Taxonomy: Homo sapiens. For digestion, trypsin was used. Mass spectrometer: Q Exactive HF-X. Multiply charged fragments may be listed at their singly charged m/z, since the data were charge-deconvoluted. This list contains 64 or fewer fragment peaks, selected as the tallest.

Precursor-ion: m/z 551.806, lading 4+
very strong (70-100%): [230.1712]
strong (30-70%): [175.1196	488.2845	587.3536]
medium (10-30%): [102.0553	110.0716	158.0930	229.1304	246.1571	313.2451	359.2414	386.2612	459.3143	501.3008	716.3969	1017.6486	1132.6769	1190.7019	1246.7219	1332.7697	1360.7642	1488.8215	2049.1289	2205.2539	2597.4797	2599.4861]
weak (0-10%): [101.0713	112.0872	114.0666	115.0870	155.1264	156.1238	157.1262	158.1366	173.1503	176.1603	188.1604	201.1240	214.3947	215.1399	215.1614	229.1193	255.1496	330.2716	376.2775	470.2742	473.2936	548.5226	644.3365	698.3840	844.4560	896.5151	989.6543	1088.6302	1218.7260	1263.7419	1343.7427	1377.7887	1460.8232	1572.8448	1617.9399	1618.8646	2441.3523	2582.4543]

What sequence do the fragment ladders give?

Precursor record: m/z 551.806 | charge 4+ | neutral mass 2203.195 Da.

For the y series, read from the C-terminus and start from water plus a proton (19.018):
y1 175.1196: +156.1018 = R
y2 246.1571: +71.0375 = A
y3 359.2414: +113.0843 = L/I
y4 488.2845: +129.0431 = E
y5 587.3536: +99.0691 = V
y6 716.3969: +129.0433 = E
y7 844.4560: +128.0591 = Q
Step from the final y ion to the whole peptide (MH+): 1359.75 = a stretch of undetermined residues

b series | from N-terminus | start H+ (1.007):
b2 459.3143: +458.3070 = a gap that could be K(+229.16) + T
b? 1017.6486: +558.3343 = a stretch of undetermined residues
b? 1132.6769: +115.0283 = D
b? 1246.7219: +114.0450 = maybe N, or G + G
b? 1360.7642: +114.0423 = N
b? 1488.8215: +128.0573 = Q

These steps get as far as {458.3070}{558.3343}D{114.0450}NQEVELAR, leaving the gaps open. Mass does not tell L from I, so L stands for either.

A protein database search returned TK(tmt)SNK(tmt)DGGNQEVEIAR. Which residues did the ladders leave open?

The gap of 458.3070 is TK(tmt), calculated 458.306.
The gap of 558.3343 is SNK(tmt), calculated 558.333.
The gap of 114.0450 is GG, calculated 114.043.
Peptide mass: 2203.196 Da (calculated).

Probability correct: 99%
Fragment annotation:
101.0713	immonium Q
102.0553	immonium E
112.0872	immonium R-NH3
158.0930	y1-NH3
175.1196	y1
201.1240	EV-CO internal
229.1193	EV internal
229.1304	y2-NH3
230.1712	intact tag
246.1571	y2
359.2414	y3
459.3143	b2
470.2742	y4-H2O
473.2936	K(tmt)D internal
488.2845	y4
587.3536	y5
698.3840	y6-H2O
716.3969	y6
844.4560	y7
989.6543	a5
1017.6486	b5
1132.6769	b6
1218.7260	a8
1246.7219	b8
1332.7697	a9
1343.7427	b9-NH3
1360.7642	b9
1460.8232	a10
1488.8215	b10